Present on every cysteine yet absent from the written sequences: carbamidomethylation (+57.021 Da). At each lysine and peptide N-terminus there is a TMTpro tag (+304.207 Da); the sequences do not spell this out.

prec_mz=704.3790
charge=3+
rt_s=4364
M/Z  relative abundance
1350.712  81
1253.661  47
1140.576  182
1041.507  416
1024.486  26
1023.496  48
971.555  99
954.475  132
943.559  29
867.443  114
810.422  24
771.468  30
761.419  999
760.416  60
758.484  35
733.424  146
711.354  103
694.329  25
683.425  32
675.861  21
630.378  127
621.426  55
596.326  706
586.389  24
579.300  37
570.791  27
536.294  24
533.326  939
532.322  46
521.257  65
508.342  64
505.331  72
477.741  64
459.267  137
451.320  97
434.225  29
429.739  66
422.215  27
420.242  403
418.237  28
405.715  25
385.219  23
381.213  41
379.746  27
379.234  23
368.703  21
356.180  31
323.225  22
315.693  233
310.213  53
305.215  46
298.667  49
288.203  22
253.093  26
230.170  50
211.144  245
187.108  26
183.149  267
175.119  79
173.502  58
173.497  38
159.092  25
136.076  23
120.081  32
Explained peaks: 175.119 (y1); 288.203 (y2); 459.267 (y4); 596.326 (y5); 298.667 (y5²⁺); 711.354 (y6); 356.180 (y6²⁺); 810.422 (y7); 405.715 (y7²⁺); 867.443 (y8); 434.225 (y8²⁺); 954.475 (y9); 477.741 (y9²⁺); 1041.507 (y10); 521.257 (y10²⁺); 1140.576 (y11); 570.791 (y11²⁺); 1253.661 (y12); 1350.712 (y13); 675.861 (y13²⁺); 420.242 (b1); 533.326 (b2); 630.378 (b3); 761.419 (b4); 971.555 (b6); 385.219 (y3-NH3); 579.300 (y5-NH3); 694.329 (y6-NH3); 1023.496 (y10-H2O); 1024.486 (y10-NH3); 505.331 (a2); 733.424 (a4); 943.559 (a6); 183.149 (internal IP-CO); 187.108 (internal VS); 211.144 (internal IP); 253.093 (internal DH); 310.213 (internal PLV); 422.215 (internal HGNL); 305.215 (whole tag)
First choice: DIPMPLVSSGVDHGNLR
ID confidence: 99%
Precursor error: -0.7 ppm
Bond coverage: 15 of 16
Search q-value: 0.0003

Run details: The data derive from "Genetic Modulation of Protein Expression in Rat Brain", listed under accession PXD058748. Species of origin: Rattus norvegicus. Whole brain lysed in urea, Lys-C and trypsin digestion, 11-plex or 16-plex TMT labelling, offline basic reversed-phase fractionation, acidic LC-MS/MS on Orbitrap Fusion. Conditions of this sample: material: whole brain. For digestion, trypsin was used. Precursors were fragmented using HCD; instrument: Orbitrap Fusion.